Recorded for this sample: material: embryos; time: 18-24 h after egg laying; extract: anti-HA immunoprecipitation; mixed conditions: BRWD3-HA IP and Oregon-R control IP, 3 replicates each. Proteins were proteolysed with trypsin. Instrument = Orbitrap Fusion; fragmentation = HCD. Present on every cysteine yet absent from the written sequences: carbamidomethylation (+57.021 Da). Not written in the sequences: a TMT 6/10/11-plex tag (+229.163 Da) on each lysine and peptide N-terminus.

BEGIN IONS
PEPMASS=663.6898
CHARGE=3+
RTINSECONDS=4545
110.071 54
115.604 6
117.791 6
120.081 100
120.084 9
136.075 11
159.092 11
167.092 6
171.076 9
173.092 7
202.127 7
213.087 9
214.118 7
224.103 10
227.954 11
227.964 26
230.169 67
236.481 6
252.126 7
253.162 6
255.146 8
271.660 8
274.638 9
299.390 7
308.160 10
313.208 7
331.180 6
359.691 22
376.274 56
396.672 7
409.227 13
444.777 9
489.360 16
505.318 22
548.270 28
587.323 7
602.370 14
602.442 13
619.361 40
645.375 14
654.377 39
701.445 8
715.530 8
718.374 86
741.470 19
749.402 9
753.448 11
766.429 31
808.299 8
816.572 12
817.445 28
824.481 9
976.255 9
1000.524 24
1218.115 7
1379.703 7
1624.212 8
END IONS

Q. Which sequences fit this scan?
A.
  M[Oxidation]GNLGVATSFFNEK - 99%

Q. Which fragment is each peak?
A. immonium F (120.081); int AT (173.092); whole tag (230.169); y2++ (253.162); y1 (376.274); y2 (505.318); b3 (548.270); y3 (619.361); b5-CH4SO (654.377); b5 (718.374); y4-NH3 (749.402); b6-CH4SO (753.448); y4 (766.429); b6 (817.445); b7-CH4SO (824.481); y6 (1000.524)